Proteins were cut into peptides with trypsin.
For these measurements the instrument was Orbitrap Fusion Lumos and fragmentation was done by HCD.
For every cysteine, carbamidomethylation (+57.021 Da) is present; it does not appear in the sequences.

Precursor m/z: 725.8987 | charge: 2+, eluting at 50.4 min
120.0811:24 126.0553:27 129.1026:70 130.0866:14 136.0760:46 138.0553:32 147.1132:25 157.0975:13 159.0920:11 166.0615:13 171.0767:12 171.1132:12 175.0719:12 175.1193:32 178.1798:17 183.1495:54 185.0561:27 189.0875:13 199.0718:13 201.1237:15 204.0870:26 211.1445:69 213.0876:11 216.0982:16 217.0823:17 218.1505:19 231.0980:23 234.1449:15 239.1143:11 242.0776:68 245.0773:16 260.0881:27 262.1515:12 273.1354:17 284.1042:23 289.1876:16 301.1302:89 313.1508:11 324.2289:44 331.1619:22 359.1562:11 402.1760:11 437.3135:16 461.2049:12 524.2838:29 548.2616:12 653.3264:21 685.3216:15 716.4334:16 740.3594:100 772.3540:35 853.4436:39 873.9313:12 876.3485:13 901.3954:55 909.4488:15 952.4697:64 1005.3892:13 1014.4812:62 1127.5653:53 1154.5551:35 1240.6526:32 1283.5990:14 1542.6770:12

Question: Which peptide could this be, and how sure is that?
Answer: PIILLESHCAAAR
Estimated confidence: secure

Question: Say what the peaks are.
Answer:
175.12 → y(1)
183.15 → a(2)
211.14 → b(2)
324.23 → b(3)
437.31 → b(4)
548.26 → y(5)
685.32 → y(6)
772.35 → y(7)
901.40 → y(8)
1014.48 → y(9)
1127.57 → y(10)
1240.65 → y(11)